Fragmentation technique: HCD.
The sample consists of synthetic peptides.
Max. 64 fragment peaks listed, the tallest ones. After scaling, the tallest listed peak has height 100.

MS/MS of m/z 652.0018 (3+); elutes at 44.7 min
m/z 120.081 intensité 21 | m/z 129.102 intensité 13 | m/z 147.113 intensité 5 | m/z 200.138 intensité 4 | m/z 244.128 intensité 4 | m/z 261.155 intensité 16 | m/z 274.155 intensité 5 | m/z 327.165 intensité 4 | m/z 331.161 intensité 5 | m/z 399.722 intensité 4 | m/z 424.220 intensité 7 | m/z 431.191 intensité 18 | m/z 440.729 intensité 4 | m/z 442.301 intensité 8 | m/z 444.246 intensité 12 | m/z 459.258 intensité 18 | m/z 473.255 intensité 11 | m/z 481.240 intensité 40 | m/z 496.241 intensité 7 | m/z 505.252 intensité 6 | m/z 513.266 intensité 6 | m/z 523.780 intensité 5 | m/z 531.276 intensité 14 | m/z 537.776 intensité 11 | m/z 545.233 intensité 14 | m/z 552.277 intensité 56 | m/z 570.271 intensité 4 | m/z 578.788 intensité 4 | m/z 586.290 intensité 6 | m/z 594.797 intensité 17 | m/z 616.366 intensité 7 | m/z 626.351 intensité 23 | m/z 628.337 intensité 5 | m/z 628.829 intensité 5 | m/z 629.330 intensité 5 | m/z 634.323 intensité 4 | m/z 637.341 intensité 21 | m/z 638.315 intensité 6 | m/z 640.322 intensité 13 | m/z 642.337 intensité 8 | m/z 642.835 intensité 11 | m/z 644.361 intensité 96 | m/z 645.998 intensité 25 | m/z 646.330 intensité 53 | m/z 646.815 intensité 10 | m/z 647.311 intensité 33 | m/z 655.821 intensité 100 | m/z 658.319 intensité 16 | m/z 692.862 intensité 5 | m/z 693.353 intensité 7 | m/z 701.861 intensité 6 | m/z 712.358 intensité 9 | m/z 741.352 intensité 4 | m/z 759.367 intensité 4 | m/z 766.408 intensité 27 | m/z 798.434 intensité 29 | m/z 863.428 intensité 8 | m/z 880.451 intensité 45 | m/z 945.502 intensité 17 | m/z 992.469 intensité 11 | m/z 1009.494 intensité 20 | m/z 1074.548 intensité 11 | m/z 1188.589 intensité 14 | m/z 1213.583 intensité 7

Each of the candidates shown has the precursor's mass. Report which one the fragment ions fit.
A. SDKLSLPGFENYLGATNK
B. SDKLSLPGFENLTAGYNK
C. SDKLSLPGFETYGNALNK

B
Series b and y, matched ions: 23 for A, 28 for B and 20 for C.

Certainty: very strong
Peak annotations:
* 147.113 = y1
* 261.155 = y2
* 424.220 = y3
* 481.240 = y4
* 552.277 = y5
* 327.165 = y6++
* 766.408 = y7
* 880.451 = y8
* 440.729 = y8++
* 1009.494 = y9
* 505.252 = y9++
* 578.788 = y10++
* 1213.583 = y11
* 655.821 = y12++
* 712.358 = y13++
* 331.161 = b3
* 444.246 = b4
* 531.276 = b5
* 644.361 = b6
* 798.434 = b8
* 399.722 = b8++
* 945.502 = b9
* 473.255 = b9++
* 1074.548 = b10
* 537.776 = b10++
* 1188.589 = b11
* 594.797 = b11++
* 701.861 = b13++
* 129.102 = y1-H2O
* 244.128 = y2-NH3
* 863.428 = y8-NH3
* 992.469 = y9-NH3
* 496.241 = y9-H2O++
* 570.271 = y10-NH3++
* 646.815 = y12-H2O++
* 647.311 = y12-NH3++
* 513.266 = b5-H2O
* 626.351 = b6-H2O
* 586.290 = b11-NH3++
* 642.337 = b12-H2O++
* 692.862 = b13-H2O++
* 693.353 = b13-NH3++
* 616.366 = a6
* 645.998 = parent-H2O+++
* 646.330 = parent-NH3+++
* 431.191 = int. PGFE
* 442.301 = int. KLSL
* 545.233 = int. PGFEN
* 658.319 = int. PGFENL
* 120.081 = immonium F
* 642.835 = b12-H2O++ M+1